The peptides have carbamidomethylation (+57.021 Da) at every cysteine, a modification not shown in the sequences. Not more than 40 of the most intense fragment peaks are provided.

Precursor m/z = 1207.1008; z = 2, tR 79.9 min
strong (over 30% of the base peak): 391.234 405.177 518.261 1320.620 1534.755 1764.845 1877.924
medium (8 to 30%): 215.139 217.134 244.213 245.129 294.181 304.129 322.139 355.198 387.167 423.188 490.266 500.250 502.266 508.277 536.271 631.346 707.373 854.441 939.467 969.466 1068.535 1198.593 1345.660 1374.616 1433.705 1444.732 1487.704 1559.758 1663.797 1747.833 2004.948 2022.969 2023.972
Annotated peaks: 294.181 = y2 +FK, 391.234 = y3 +P, 707.373 = y6 +STQ, 854.441 = y7 +F, 969.466 = y8 +D, 1068.535 = y9 +V, 1320.620 = y11 +DH, 1433.705 = y12 +I, 1534.755 = y13 +T, 1663.797 = y14 +E, 1764.845 = y15 +T, 1877.924 = y16 +I, 939.467 = y16^2+, 322.139 = b3 +YGT, 423.188 = b4 +T, 536.271 = b5 +I, 1345.660 = b12, 1444.732 = b13 +V, 1559.758 = b14 +D, 2022.969 = b18, 502.266 = y4-NH3, 304.129 = b3-H2O, 405.177 = b4-H2O, 518.261 = b5-H2O, 631.346 = b6-H2O, 2004.948 = b18-H2O, 508.277 = a5, 1198.593 = precursor-NH3^2+, 215.139 = int(TI), 217.134 = int(PF-CO), 245.129 = int(PF), 2023.972 = b18 iso1
Peptide: YGTTIITETIDHVDFSTQPFK
Match probability: 0.99
Close rivals: none
Mods: none; Monoisotopic mass: 2412.1849 Da; Backbone bonds with an ion: 14 of 20; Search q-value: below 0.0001

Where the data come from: Species of origin: Entamoeba histolytica HM-1:IMSS. Sample conditions: strain: HM-1:IMSS; material: trophozoites; genotype: empty vector (pEhEx-HA mock); treatment: DSP crosslinking; medium: BIS medium; extract: anti-HA co-immunoprecipitation eluate. Proteolysis was carried out with trypsin. Analysis was carried out on Orbitrap Fusion Lumos.